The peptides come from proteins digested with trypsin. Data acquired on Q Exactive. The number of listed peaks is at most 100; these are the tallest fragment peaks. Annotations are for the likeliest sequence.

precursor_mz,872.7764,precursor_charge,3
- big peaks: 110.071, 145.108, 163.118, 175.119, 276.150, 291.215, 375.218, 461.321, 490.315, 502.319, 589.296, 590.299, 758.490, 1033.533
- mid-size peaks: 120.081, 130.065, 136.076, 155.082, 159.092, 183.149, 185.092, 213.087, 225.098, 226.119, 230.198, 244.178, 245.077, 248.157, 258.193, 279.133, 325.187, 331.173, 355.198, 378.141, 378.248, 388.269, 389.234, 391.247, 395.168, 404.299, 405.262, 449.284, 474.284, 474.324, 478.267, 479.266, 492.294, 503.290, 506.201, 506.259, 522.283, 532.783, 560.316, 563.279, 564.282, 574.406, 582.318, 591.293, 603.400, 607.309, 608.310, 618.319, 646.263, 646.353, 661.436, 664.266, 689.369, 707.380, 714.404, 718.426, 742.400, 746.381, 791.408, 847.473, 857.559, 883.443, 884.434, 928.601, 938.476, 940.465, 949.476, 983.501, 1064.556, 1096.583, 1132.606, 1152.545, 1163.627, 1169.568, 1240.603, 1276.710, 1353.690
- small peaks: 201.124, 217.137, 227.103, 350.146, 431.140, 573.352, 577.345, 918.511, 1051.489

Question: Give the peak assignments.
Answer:
110.07	Imm-H
145.11	intact tag
1033.53	b8
175.12	y1
490.32	b3
120.08	Imm-F
940.47	y8
503.29	y4
718.43	b5
1240.60	y11
391.25	b2
1169.57	y10
603.40	b4
847.47	b6
1152.55	y10-NH3
746.38	y6
244.18	b1
1132.61	b9
1353.69	y12
618.32	y5
883.44	y7
1051.49	y9-NH3
431.14	int DEAD
918.51	b7

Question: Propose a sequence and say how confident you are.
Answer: [+144.1021]-VFVLDEADVMIATQGHQDQSIR
Confidence: 0.99

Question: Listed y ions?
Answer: y1, y4, y5, y6, y7, y8, y10, y11 and y12.